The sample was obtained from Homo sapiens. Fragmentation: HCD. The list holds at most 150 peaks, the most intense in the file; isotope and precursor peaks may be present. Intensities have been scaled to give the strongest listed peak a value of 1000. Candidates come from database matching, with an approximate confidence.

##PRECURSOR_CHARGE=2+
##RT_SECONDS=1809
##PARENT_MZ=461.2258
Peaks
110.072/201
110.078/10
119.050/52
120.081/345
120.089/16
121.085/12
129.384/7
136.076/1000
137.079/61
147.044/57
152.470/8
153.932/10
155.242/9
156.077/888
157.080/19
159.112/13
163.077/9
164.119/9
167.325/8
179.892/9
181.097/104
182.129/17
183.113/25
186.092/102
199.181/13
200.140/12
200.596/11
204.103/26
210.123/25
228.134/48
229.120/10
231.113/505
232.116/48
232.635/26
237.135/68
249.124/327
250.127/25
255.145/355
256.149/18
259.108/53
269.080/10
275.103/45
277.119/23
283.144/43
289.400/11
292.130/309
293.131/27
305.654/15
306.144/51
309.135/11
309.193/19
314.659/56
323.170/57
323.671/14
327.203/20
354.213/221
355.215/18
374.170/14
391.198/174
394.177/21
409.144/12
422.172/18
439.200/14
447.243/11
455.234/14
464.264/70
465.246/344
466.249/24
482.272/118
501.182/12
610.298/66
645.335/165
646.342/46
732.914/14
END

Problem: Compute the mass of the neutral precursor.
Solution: 920.437 Da [(m/z − 1.00728) × 2].

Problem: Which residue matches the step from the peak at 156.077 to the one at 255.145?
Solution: The step is 99.068; valine (V) has residue mass 99.068 and matches it.

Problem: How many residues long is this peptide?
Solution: A total of 7 residues.

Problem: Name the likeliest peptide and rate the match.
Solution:
* EFYQVVH 0.99

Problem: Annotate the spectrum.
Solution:
136.08 Y immonium
156.08 y(1)
255.15 y(2)
120.08 F immonium
465.25 y(4)-NH3
249.12 a(2)
292.13 int. YQ
354.21 y(3)
110.07 H immonium
391.20 int. YQV
645.34 y(5)
482.27 y(4)
464.26 y(4)-H2O
237.14 y(2)-H2O
137.08 Y immonium iso1
323.17 y(5)(2+)
314.66 y(5)-NH3(2+)
259.11 b(2)-H2O
228.13 int. QV
646.34 y(5) iso1
293.13 int. YQ iso1
250.13 a(2) iso1
466.25 y(4)-NH3 iso1
277.12 b(2)
327.20 int. QVV
157.08 y(1) iso1
256.15 y(2) iso1
422.17 b(3)-H2O
355.22 y(3) iso1
323.67 y(5)(2+) iso1
439.20 int. FYQ
200.14 int. QV-CO
121.09 F immonium iso1

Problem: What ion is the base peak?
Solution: m/z 136.076, ion Y immonium, the immonium ion of tyrosine.

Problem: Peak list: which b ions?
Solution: b2.

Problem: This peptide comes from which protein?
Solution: Inositol polyphosphate-5-phosphatase A (INPP5A, Q14642), residues 36 to 42.

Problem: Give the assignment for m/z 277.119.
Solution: The annotation at m/z 277.119 is b(2), which stands for the first 2 residues (EF), charge 1+.